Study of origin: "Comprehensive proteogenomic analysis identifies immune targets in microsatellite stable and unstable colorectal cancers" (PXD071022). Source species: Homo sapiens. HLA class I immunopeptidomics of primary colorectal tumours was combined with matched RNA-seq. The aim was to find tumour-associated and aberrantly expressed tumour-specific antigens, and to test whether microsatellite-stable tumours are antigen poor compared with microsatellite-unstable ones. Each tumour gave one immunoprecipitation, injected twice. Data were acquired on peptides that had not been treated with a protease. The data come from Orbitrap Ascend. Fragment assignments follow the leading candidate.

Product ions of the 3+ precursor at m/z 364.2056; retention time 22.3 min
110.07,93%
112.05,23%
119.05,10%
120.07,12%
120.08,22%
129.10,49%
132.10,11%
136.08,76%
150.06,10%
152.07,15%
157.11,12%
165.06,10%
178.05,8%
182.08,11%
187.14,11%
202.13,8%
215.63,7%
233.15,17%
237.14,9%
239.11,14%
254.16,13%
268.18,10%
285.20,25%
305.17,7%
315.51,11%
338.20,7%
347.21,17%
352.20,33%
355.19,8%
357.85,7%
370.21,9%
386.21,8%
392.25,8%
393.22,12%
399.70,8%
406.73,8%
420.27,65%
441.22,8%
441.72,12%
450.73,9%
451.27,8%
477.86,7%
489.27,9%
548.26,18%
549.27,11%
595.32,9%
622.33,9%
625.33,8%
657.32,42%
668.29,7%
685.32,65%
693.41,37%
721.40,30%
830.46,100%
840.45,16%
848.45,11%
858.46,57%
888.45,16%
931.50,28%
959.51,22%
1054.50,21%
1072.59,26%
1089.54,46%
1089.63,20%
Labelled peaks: 110.07 imm. H, 132.10 y1, 136.08 imm. Y, 215.63 b3-18^2, 233.15 y2, 268.18 b2-17, 285.20 b2, 352.20 y3-18, 370.21 y3, 420.27 a3, 451.27 y4-18, 622.33 b5, 625.33 y6-18, 693.41 a6, 721.40 b6, 830.46 a7, 840.45 b7-18, 858.46 b7, 959.51 b8
Sequence: RKYSSVHTI
ID confidence: high, 99%
Modifications: none | Calculated mass: 1089.5931 Da | Matched intensity: 47% | Backbone bonds with an ion: 5 of 8 | Taxon: Homo sapiens | Measured neutral mass: 1089.595 Da | Residues whose order the peaks leave open: R1-K2, Y3-S5